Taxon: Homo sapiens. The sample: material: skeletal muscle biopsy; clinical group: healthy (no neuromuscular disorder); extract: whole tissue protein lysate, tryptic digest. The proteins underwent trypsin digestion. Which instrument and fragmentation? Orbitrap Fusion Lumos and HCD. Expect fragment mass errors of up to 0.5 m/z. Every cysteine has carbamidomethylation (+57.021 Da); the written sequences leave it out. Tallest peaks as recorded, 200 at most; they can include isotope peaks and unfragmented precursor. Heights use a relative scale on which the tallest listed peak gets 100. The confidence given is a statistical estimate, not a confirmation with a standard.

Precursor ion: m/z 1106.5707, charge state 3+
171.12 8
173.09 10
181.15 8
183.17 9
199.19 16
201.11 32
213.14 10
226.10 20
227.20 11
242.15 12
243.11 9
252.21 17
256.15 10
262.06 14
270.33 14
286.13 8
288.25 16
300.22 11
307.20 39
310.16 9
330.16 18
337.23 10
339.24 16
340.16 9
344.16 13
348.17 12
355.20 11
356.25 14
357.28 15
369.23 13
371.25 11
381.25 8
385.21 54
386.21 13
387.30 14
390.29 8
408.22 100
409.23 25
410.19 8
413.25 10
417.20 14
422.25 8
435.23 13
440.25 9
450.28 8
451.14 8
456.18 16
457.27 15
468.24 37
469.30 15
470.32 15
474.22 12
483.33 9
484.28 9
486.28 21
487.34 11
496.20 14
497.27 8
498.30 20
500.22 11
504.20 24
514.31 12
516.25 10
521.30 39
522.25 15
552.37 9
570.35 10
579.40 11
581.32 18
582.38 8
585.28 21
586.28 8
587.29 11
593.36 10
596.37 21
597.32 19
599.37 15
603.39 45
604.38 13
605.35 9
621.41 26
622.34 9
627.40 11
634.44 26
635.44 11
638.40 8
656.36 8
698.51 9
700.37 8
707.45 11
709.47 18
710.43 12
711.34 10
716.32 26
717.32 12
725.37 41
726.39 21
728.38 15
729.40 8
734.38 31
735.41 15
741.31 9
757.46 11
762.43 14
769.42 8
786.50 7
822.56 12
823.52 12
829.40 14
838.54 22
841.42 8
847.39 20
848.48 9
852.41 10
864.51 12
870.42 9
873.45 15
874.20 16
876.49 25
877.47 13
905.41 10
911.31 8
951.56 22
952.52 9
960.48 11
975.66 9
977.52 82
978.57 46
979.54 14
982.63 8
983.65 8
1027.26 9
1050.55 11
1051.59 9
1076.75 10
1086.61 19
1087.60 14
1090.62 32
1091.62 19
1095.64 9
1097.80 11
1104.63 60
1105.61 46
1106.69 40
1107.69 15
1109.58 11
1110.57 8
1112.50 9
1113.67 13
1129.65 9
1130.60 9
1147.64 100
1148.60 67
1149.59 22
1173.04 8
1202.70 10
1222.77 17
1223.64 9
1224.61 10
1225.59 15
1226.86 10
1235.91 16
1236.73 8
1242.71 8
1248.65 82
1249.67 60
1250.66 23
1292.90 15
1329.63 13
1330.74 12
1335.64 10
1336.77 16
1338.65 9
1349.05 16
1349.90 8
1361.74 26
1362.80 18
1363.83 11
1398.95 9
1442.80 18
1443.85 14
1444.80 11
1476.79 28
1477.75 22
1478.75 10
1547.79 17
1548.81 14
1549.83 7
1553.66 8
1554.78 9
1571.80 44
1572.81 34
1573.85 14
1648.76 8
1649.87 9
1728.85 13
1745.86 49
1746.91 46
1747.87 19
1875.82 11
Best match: EAFSSVIIKEPQ(deam)IEPTADLTGITNQLITCK
Confidence: 40%
Close rivals: EAFSSVIIKEPQIEPTADLTGITNQLITCK at M+1 (20%); EAFSSVIIKEPQIEPTADLTGITN(deam)QLITCK (15%)
Identified fragments for the leading candidate:
  1147.64 y10
  408.22 y3
  1248.65 y11
  977.52 y8
  1148.60 y10 isotope
  1249.67 y11 isotope
  1745.86 y16
  978.57 y8 isotope
  1746.91 y16 isotope
  603.39 b6-18
  521.30 y4
  307.20 y2
  1090.62 y9
  201.11 b2
  734.38 b7
  1476.79 y13
  634.44 y5
  1361.74 y12
  409.23 y3 isotope
  876.49 y7
  504.20 b5-18 or y4-17
  1477.75 y13 isotope
  847.39 b8
  1091.62 y9 isotope
  330.16 b3-18
  1362.80 y12 isotope
  1547.79 y14
  1292.90 y23^2+
  873.45 y16^2+
  735.41 b7 isotope
  762.43 y6
  417.20 b4-18
  1548.81 y14 isotope
  435.23 b4
  604.38 b6-18 isotope
  877.47 y7 isotope
  348.17 b3
  635.44 y5 isotope
  960.48 y8-17
  173.09 a2
  1130.60 y10-17
  1398.95 y25^2+
  975.66 b9
  848.48 b8 isotope
  1649.87 y15 isotope
  1129.65 y10-18
  390.29 y3-18
  1648.76 y15